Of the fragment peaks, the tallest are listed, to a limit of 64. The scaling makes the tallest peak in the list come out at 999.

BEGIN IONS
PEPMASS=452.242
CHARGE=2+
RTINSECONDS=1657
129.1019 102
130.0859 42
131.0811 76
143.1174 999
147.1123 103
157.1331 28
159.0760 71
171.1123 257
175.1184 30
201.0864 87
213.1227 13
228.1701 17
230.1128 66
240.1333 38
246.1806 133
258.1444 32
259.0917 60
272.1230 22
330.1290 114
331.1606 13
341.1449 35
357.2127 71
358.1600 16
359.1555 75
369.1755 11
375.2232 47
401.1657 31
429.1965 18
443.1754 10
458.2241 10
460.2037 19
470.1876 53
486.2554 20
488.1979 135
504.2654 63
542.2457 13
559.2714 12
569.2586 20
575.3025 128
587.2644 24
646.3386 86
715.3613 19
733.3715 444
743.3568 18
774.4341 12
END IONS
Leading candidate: AVSAAEEVK, almost certain
Modified residues: none
Matched intensity: 88%
Cleavages seen: 7 of 8
Protein: Transport and Golgi organization protein 1 homolog (MIA3, Q5JRA6)
Residues: 1559-1567
Taxon: Homo sapiens
Stretches of unproven order: A1-V2
Matched peaks: 129.1019 = y1-H2O, 130.0859 = y1-NH3, 131.0811 = internal SA-CO, 143.1174 = a2, 147.1123 = y1, 159.0760 = internal SA, 171.1123 = b2, 201.0864 = internal AE, 228.1701 = y2-H2O, 230.1128 = internal SAA, 240.1333 = b3-H2O, 246.1806 = y2, 258.1444 = b3, 259.0917 = internal EE, 272.1230 = internal AAE, 330.1290 = internal AEE, 357.2127 = y3-H2O, 358.1600 = internal EEV, 359.1555 = internal SAAE, 375.2232 = y3, 401.1657 = internal AAEE, 429.1965 = internal AEEV, 486.2554 = y4-H2O, 504.2654 = y4, 575.3025 = y5, 646.3386 = y6, 715.3613 = y7-H2O, 733.3715 = y7

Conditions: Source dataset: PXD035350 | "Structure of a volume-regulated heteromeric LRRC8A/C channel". Species listed for the study: Homo sapiens and Mus musculus. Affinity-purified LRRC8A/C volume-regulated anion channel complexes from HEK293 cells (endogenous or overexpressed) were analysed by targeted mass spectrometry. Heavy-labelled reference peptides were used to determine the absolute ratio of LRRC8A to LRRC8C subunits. The sample was digested using trypsin. The spectra were recorded on Orbitrap Exploris 480.